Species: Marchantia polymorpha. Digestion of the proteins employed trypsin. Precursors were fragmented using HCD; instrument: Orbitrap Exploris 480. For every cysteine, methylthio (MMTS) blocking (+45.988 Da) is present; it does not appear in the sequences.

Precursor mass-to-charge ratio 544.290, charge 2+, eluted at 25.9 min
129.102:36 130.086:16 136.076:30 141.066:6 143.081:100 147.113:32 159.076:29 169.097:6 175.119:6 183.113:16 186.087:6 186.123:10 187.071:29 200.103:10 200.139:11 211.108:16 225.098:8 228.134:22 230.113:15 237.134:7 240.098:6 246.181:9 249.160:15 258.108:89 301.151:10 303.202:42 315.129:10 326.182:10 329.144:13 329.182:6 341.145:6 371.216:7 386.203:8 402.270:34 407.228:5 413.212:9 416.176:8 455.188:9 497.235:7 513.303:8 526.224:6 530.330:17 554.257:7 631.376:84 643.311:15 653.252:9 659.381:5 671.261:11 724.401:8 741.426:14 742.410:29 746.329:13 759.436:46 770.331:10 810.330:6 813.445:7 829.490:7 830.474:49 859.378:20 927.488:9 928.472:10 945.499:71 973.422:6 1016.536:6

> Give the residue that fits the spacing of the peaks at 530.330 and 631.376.
The peaks are 101.046 apart, matching threonine (T) with residue mass 101.048.

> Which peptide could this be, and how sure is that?
AADAQTQVGVK - 99%

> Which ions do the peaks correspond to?
y1-H2O	129.10
y1-NH3	130.09
b2	143.08
y1	147.11
int AD-CO	159.08
int AD	187.07
int AQ	200.10
int QV-CO	200.14
int QV	228.13
a3	230.11
b3-H2O	240.10
y2	246.18
b3	258.11
a4	301.15
y3	303.20
int DAQ	315.13
b4	329.14
int TQV	329.18
y7-H2O++	371.22
int TQVG	386.20
y4	402.27
y8-NH3++	407.23
int DAQT	416.18
y5-NH3	513.30
y5	530.33
y6	631.38
y7-H2O	741.43
y7-NH3	742.41
y7	759.44
y8-NH3	813.45
y8	830.47
y9-H2O	927.49
y9-NH3	928.47
y9	945.50
y10	1016.54

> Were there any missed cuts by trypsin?
No.

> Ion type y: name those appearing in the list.
y1, y2, y3, y4, y5, y6, y7, y8, y9 and y10.

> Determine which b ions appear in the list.
b2, b3 and b4.